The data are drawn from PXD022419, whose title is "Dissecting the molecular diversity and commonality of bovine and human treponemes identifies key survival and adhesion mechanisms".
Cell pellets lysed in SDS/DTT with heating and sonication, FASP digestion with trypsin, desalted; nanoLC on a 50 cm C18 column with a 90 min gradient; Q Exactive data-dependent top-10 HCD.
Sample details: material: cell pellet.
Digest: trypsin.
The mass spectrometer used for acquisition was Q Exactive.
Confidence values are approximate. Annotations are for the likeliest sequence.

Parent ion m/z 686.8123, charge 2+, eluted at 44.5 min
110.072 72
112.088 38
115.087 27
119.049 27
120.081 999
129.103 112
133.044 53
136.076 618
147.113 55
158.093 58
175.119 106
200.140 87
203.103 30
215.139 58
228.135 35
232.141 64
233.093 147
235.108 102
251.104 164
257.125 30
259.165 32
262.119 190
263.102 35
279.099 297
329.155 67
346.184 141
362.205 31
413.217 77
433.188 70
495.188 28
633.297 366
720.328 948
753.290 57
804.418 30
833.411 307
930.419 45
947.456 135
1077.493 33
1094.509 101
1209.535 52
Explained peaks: 175.12 = y(1), 232.14 = y(2), 346.18 = y(3), 633.30 = y(6), 720.33 = y(7), 833.41 = y(8), 947.46 = y(9), 279.10 = b(2), 158.09 = y(1)-NH3, 329.16 = y(3)-NH3, 930.42 = y(9)-NH3, 1077.49 = y(10)-NH3, 251.10 = a(2), 200.14 = int NL-CO, 228.14 = int NL, 235.11 = int DF-CO, 262.12 = int FN, 263.10 = int DF, 112.09 = immonium R-NH3, 120.08 = immonium F, 136.08 = immonium Y
Proposed sequence: YDFNLSGTENGR [0.99]
Modifications: none
Molecular formula: C58H85N17O22
Calculated mass: 1371.6055 Da
Error: +3.3 ppm
Share of listed intensity explained: 82%
Precursor neutral mass: 1371.610 Da